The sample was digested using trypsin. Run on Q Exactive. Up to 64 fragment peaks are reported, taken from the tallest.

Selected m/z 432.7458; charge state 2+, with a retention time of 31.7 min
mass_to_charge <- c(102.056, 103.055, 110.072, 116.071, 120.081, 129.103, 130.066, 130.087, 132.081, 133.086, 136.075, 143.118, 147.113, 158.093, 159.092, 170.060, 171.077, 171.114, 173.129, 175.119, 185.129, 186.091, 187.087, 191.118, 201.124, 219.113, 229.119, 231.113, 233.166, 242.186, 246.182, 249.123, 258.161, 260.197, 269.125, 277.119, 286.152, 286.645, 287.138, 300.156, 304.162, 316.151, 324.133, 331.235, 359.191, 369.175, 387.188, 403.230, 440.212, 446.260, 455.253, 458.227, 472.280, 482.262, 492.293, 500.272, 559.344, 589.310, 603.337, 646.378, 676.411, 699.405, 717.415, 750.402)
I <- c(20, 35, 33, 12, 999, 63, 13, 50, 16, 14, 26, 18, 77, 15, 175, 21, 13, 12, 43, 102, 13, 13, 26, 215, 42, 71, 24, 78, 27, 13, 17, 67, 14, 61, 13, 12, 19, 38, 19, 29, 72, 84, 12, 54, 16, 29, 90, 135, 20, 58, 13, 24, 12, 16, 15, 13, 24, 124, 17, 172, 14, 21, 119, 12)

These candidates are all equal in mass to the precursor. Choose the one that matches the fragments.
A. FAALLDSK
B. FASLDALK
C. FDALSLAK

Chosen: B (FASLDALK). For the b and y ions, the match counts are 5 for A, 8 for B and 3 for C.

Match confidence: confident, 99%
Fragment annotation: 120.081 [Imm-F] | 129.103 [y1-H2O] | 130.087 [y1-NH3] | 147.113 [y1] | 173.129 [int SL-CO] | 185.129 [int AL] | 191.118 [a2] | 201.124 [int SL] | 219.113 [b2] | 229.119 [int LD] | 242.186 [y2-H2O] | 260.197 [y2] | 300.156 [int LDA] | 316.151 [int SLD] | 331.235 [y3] | 387.188 [int ASLD] | 446.260 [y4] | 559.344 [y5] | 646.378 [y6] | 699.405 [y7-H2O] | 717.415 [y7]